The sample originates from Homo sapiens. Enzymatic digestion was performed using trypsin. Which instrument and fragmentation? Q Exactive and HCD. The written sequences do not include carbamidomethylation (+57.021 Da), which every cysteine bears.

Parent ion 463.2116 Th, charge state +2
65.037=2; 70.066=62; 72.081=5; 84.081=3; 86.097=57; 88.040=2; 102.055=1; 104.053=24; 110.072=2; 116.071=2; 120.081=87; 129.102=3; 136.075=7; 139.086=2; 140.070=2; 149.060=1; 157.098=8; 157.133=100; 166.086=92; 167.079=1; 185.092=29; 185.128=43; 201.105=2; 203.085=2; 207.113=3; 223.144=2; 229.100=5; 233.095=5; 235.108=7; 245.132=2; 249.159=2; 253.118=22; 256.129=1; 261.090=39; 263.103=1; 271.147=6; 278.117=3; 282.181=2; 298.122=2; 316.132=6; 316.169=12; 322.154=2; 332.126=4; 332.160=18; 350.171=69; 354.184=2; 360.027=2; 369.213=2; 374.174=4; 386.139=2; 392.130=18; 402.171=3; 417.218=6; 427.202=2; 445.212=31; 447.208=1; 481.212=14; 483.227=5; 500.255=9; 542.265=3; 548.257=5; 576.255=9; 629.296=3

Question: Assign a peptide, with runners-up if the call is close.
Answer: AIMEMPSF
Reliability: almost certain

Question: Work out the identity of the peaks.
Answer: [(166.09, "y1"), (253.12, "y2"), (350.17, "y3"), (481.21, "y4"), (185.13, "b2"), (316.17, "b3"), (445.21, "b4"), (576.26, "b5"), (235.11, "y2-H2O"), (332.16, "y3-H2O"), (427.20, "b4-H2O"), (157.13, "a2"), (417.22, "a4"), (548.26, "a5"), (157.10, "internal PS-CO"), (185.09, "internal PS"), (201.11, "internal MP-CO"), (229.10, "internal MP"), (233.10, "internal ME-CO"), (245.13, "internal IM"), (261.09, "internal ME"), (298.12, "internal MPS-H2O"), (316.13, "internal MPS"), (374.17, "internal IME"), (392.13, "internal MEM"), (70.07, "Imm-P"), (86.10, "Imm-L/I"), (102.06, "Imm-E"), (104.05, "Imm-M"), (120.08, "Imm-F")]

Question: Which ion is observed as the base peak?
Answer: The signal at m/z 157.133 is annotated a2: the first 2 residues (AI), charge 1+, minus CO.

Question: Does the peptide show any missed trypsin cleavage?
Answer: No, none.